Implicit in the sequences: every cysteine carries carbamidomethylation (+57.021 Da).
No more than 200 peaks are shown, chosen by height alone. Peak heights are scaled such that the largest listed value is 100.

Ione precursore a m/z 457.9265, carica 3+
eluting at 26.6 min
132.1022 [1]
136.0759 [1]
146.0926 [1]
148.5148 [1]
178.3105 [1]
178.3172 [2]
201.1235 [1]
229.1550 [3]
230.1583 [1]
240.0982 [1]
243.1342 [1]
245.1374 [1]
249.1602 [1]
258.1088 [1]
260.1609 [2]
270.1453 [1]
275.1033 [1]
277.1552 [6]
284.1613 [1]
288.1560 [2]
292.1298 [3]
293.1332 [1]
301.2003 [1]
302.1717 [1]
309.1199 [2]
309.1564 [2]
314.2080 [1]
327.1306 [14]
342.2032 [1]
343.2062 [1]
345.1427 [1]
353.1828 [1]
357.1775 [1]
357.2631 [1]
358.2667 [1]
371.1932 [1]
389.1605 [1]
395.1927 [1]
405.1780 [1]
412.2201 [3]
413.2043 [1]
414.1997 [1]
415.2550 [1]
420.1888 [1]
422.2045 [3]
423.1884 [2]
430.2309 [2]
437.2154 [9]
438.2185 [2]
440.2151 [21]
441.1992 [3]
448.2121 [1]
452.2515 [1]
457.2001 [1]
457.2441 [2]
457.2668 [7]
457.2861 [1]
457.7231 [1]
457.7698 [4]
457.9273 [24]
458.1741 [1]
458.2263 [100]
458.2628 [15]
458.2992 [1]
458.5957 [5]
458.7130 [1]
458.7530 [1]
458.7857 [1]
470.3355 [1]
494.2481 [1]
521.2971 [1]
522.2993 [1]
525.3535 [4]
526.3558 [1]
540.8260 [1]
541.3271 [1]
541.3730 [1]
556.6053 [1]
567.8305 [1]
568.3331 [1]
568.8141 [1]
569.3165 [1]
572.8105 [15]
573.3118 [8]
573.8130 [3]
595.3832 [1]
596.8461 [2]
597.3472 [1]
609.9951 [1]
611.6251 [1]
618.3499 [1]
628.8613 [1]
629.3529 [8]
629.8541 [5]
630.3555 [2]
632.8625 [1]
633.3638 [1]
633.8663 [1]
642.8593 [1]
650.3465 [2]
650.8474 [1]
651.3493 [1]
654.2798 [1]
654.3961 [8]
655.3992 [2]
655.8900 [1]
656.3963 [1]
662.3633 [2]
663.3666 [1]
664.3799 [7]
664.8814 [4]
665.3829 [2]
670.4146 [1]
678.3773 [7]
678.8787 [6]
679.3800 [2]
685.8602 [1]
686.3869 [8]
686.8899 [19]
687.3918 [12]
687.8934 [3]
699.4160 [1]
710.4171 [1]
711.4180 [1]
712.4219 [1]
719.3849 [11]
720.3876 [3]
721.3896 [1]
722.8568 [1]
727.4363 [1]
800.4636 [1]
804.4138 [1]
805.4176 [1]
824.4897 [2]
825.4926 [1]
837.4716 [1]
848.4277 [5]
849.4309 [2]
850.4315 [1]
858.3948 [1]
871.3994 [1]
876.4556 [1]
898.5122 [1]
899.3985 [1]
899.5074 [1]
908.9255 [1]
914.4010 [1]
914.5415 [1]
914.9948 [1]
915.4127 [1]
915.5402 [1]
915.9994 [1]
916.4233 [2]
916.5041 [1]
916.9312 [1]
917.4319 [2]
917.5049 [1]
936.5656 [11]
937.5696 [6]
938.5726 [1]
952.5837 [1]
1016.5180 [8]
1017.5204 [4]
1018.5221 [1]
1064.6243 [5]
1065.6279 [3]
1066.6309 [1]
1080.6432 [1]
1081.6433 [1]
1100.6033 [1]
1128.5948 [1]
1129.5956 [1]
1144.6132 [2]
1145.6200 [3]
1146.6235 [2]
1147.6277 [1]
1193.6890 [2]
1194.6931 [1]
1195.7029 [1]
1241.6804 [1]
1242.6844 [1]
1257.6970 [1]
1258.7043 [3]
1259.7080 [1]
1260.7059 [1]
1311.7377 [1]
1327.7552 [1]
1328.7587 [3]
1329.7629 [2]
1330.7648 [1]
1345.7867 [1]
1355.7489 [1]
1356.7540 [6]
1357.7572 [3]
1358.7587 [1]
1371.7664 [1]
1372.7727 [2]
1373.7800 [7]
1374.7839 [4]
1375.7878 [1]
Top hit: YQQKPGKAPELL
ID confidence: 0.99
Alternatives: n/a
Modified residues: none; Chemical formula: C63H102N16O18; Matched intensity: 33%; Source protein: Immunoglobulin kappa variable 1D-8 (IGKV1D-8, A0A087WSZ0); Protein positions: 58-69; Taxon: Homo sapiens
Fragment annotation:
132.1022,y1
670.4146,y6
727.4363,y7
824.4897,y8
952.5837,y9
1080.6432,y10
540.8260,y10^2+
654.3961,z6
711.4180,z7
936.5656,z9
1064.6243,z10
596.8461,z11^2+
292.1298,b2
420.1888,b3
309.1564,c2
437.2154,c3
719.3849,c6
1144.6132,c10
572.8105,c10^2+
1257.6970,c11
629.3529,c11^2+
655.3992,z6+H
712.4219,z7+H
937.5696,z9+H
1065.6279,z10+H
1193.6890,z11+H
275.1033,b2-NH3
917.5049,c8-H
452.2515,p-NH3^3+
457.9273,p^3+
686.3869,p^2+
1371.7664,p
136.0759,Imm-Y
293.1332,b2 M+1
438.2185,c3 M+1
458.2628,p^3+ M+1
458.5957,p^3+ M+2
541.3271,y10^2+ M+1
573.3118,c10^2+ M+1
573.8130,c10^2+ M+2
597.3472,z11^2+ M+1
629.8541,c11^2+ M+1
630.3555,c11^2+ M+2
720.3876,c6 M+1
721.3896,c6 M+2
825.4926,y8 M+1
938.5726,z9+H M+1
1066.6309,z10+H M+1
1081.6433,y10 M+1
1194.6931,z11+H M+1
1195.7029,z11+H M+2

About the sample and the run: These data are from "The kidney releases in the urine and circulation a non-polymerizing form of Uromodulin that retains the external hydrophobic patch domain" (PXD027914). The biological material was derived from Homo sapiens. Conditions of this sample: method: Orbitrap Fusion Lumos, chymotrypsin digest, EThcD. The enzyme used for digestion was chymotrypsin. MS2 fragmentation method: EThcD.